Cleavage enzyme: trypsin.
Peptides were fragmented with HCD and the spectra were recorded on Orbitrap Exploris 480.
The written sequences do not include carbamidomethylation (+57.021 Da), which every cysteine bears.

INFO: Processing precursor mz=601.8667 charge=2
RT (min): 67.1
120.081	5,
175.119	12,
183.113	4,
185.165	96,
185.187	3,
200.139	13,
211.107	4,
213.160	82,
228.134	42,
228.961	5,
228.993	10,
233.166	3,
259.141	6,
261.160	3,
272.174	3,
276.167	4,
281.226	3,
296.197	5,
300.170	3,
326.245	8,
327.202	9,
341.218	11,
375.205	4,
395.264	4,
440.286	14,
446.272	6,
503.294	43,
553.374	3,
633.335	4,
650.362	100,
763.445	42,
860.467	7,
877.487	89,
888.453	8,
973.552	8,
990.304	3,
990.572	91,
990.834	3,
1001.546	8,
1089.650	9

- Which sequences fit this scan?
  IVINIFGGITR - 99%

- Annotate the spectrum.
  F immonium 120.081 | y1 175.119 | a2 185.165 | int IN-28 200.139 | b2 213.160 | int IN 228.134 | int IF-28 233.166 | y2-17 259.141 | int IF 261.160 | y2 276.167 | b3 326.245 | int VIN 327.202 | int INI 341.218 | int NIF 375.205 | b4 440.286 | y4 446.272 | y5 503.294 | b5 553.374 | y6-17 633.335 | y6 650.362 | y7 763.445 | y8-17 860.467 | y8 877.487 | y9-17 973.552 | y9 990.572 | y10 1089.650